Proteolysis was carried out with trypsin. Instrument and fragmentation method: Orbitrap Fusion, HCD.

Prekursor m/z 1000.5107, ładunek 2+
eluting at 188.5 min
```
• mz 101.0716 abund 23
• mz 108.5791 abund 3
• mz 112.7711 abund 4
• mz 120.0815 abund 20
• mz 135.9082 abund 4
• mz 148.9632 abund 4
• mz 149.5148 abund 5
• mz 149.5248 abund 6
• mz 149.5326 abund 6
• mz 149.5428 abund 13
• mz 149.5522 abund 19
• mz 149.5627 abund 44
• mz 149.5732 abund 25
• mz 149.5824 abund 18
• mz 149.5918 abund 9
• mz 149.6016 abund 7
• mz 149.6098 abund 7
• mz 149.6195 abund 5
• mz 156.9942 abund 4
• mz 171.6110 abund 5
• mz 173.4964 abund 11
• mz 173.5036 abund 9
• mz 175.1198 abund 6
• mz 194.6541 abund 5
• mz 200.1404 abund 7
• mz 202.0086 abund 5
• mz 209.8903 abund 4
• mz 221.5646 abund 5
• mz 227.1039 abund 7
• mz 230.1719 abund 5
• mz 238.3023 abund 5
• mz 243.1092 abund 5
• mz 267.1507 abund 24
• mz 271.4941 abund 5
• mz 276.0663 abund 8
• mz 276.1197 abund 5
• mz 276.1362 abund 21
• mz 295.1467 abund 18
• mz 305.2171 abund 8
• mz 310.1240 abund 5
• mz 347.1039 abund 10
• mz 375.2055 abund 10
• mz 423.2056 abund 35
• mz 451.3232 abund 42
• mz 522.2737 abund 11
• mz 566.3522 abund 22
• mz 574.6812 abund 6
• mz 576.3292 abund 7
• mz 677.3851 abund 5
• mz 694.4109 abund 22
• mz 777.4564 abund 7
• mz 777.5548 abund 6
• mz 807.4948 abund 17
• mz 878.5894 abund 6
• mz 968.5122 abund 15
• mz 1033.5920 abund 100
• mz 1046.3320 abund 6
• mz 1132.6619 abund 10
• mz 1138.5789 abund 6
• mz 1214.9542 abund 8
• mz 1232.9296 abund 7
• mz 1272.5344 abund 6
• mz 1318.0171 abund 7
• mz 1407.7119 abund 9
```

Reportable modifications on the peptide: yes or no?
Yes. Mods: carbamidomethylation on C6 and a TMTpro tag on K14.

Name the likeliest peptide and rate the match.
FFQVAC[Carbamidomethyl]DVPELQDK[TMTpro]
Probability: 99%

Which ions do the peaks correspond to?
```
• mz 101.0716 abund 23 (Imm-Q)
• mz 108.5791 abund 3 (unknown)
• mz 112.7711 abund 4 (unknown)
• mz 120.0815 abund 20 (Imm-F)
• mz 135.9082 abund 4 (unknown)
• mz 148.9632 abund 4 (unknown)
• mz 149.5148 abund 5 (unknown)
• mz 149.5248 abund 6 (unknown)
• mz 149.5326 abund 6 (unknown)
• mz 149.5428 abund 13 (unknown)
• mz 149.5522 abund 19 (unknown)
• mz 149.5627 abund 44 (unknown)
• mz 149.5732 abund 25 (unknown)
• mz 149.5824 abund 18 (unknown)
• mz 149.5918 abund 9 (unknown)
• mz 149.6016 abund 7 (unknown)
• mz 149.6098 abund 7 (unknown)
• mz 149.6195 abund 5 (unknown)
• mz 156.9942 abund 4 (unknown)
• mz 171.6110 abund 5 (unknown)
• mz 173.4964 abund 11 (unknown)
• mz 173.5036 abund 9 (unknown)
• mz 175.1198 abund 6 (unknown)
• mz 194.6541 abund 5 (unknown)
• mz 200.1404 abund 7 (unknown)
• mz 202.0086 abund 5 (unknown)
• mz 209.8903 abund 4 (unknown)
• mz 221.5646 abund 5 (unknown)
• mz 227.1039 abund 7 (internal-PE)
• mz 230.1719 abund 5 (unknown)
• mz 238.3023 abund 5 (unknown)
• mz 243.1092 abund 5 (unknown)
• mz 267.1507 abund 24 (a2)
• mz 271.4941 abund 5 (unknown)
• mz 276.0663 abund 8 (internal-C[Carbamidomethyl]D)
• mz 276.1197 abund 5 (unknown)
• mz 276.1362 abund 21 (internal-FQ)
• mz 295.1467 abund 18 (b2)
• mz 305.2171 abund 8 (tag ion)
• mz 310.1240 abund 5 (unknown)
• mz 347.1039 abund 10 (internal-AC[Carbamidomethyl]D)
• mz 375.2055 abund 10 (internal-FQV)
• mz 423.2056 abund 35 (b3)
• mz 451.3232 abund 42 (y1)
• mz 522.2737 abund 11 (b4)
• mz 566.3522 abund 22 (y2)
• mz 574.6812 abund 6 (unknown)
• mz 576.3292 abund 7 (unknown)
• mz 677.3851 abund 5 (y3-NH3)
• mz 694.4109 abund 22 (y3)
• mz 777.4564 abund 7 (unknown)
• mz 777.5548 abund 6 (unknown)
• mz 807.4948 abund 17 (y4)
• mz 878.5894 abund 6 (unknown)
• mz 968.5122 abund 15 (unknown)
• mz 1033.5920 abund 100 (y6)
• mz 1046.3320 abund 6 (unknown)
• mz 1132.6619 abund 10 (y7)
• mz 1138.5789 abund 6 (unknown)
• mz 1214.9542 abund 8 (unknown)
• mz 1232.9296 abund 7 (unknown)
• mz 1272.5344 abund 6 (unknown)
• mz 1318.0171 abund 7 (unknown)
• mz 1407.7119 abund 9 (y9)
```

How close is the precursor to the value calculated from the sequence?
The calculated m/z equals 1000.5096; accordingly, the error equals +1.1 ppm.